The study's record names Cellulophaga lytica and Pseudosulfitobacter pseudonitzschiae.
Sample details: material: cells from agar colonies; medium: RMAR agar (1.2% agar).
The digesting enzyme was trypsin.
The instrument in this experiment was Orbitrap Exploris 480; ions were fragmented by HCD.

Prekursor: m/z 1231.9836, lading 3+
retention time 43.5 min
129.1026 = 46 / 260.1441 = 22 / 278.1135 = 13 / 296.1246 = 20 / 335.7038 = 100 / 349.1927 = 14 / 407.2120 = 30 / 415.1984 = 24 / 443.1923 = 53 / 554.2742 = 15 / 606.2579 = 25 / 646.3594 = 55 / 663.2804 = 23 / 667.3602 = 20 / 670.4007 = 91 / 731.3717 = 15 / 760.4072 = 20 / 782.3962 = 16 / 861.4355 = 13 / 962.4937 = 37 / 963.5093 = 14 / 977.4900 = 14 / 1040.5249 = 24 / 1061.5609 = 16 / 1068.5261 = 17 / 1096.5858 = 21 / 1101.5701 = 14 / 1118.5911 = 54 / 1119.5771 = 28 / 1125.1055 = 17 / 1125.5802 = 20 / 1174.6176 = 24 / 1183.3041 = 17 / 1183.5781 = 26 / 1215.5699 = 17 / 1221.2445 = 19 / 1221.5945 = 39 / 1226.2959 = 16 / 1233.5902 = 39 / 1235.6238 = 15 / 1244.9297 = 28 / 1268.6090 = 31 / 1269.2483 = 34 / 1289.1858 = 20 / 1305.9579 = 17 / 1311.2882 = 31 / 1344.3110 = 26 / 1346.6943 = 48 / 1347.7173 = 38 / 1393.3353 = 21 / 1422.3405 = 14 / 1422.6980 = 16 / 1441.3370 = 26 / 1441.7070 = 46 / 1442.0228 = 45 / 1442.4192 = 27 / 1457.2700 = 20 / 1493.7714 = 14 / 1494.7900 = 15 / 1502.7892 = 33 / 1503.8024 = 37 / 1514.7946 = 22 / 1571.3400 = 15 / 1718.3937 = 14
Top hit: MKFFIDTANLAQIKEAQELGVLDGVTTNPSLMAK
ID confidence: high
Molecular formula: C164H269N41O51S2
Monoisotopic mass: 3692.9158 Da
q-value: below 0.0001
Order not fixed by the main ion series: M1-K2, T7-N9, L10-I13, K14-L19, P29-L31, M32-K34
Identified fragments:
129.1026 = 46 (y1-H2O) / 260.1441 = 22 (b2) / 278.1135 = 13 (?) / 296.1246 = 20 (?) / 335.7038 = 100 (?) / 349.1927 = 14 (y3) / 407.2120 = 30 (b3) / 415.1984 = 24 (?) / 443.1923 = 53 (?) / 554.2742 = 15 (b4) / 606.2579 = 25 (?) / 646.3594 = 55 (y6) / 663.2804 = 23 (?) / 667.3602 = 20 (b5) / 670.4007 = 91 (?) / 731.3717 = 15 (?) / 760.4072 = 20 (y7) / 782.3962 = 16 (b6) / 861.4355 = 13 (y8) / 962.4937 = 37 (y9) / 963.5093 = 14 (y19-H2O(2+)) / 977.4900 = 14 (?) / 1040.5249 = 24 (a9) / 1061.5609 = 16 (y10) / 1068.5261 = 17 (b9) / 1096.5858 = 21 (b19(2+)) / 1101.5701 = 14 (y11-NH3) / 1118.5911 = 54 (y11) / 1119.5771 = 28 (?) / 1125.1055 = 17 (b20(2+)) / 1125.5802 = 20 (?) / 1174.6176 = 24 (b21(2+)) / 1183.3041 = 17 (?) / 1183.5781 = 26 (?) / 1215.5699 = 17 (?) / 1221.2445 = 19 (?) / 1221.5945 = 39 (?) / 1226.2959 = 16 (p-NH3(3+)) / 1233.5902 = 39 (y12) / 1235.6238 = 15 (b11-NH3) / 1244.9297 = 28 (?) / 1268.6090 = 31 (?) / 1269.2483 = 34 (?) / 1289.1858 = 20 (?) / 1305.9579 = 17 (?) / 1311.2882 = 31 (?) / 1344.3110 = 26 (?) / 1346.6943 = 48 (y13) / 1347.7173 = 38 (?) / 1393.3353 = 21 (?) / 1422.3405 = 14 (?) / 1422.6980 = 16 (?) / 1441.3370 = 26 (?) / 1441.7070 = 46 (?) / 1442.0228 = 45 (?) / 1442.4192 = 27 (?) / 1457.2700 = 20 (?) / 1493.7714 = 14 (b13) / 1494.7900 = 15 (?) / 1502.7892 = 33 (y15) / 1503.8024 = 37 (y15 13C) / 1514.7946 = 22 (?) / 1571.3400 = 15 (?) / 1718.3937 = 14 (?)